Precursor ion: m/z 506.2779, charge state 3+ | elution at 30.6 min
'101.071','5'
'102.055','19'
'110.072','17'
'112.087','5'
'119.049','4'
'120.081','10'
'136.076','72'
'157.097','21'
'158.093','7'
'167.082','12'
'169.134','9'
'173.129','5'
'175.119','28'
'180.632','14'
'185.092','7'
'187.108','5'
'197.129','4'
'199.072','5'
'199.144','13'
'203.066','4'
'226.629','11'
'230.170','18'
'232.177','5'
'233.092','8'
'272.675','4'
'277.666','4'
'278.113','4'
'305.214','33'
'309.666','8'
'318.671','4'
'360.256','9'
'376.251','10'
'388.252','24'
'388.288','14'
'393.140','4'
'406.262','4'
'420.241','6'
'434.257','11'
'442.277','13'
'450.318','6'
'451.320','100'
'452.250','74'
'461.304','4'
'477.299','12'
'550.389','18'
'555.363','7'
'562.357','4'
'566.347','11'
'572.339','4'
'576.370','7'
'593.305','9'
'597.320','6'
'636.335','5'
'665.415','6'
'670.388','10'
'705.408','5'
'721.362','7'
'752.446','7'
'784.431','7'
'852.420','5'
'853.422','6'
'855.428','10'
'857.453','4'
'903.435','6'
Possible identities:
1. (tmtpro)-M(ox)PSESDVK(tmtpro), 0.99
Mods: a TMTpro tag on the N-terminus, oxidation on M1 and a TMTpro tag on K8; Calculated mass: 1515.8100 Da; Mass error: +1.2 ppm; Matched intensity: 34%; Backbone bonds with an ion: 6 of 7; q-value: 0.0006; Neutral mass: 1515.812 Da
Identified fragments: {"102.055": "Imm-E", "305.214": "intact tag", "451.320": "y1", "452.250": "b1", "550.389": "y2", "572.339": "b3-CH4SO", "636.335": "b3", "665.415": "y3", "752.446": "y4", "903.435": "b6-CH4SO"}

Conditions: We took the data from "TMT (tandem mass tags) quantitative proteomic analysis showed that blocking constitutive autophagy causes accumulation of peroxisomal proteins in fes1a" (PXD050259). Species of origin: Arabidopsis thaliana. Enzyme used for proteolysis: trypsin. Data were collected with HCD fragmentation on Q Exactive HF.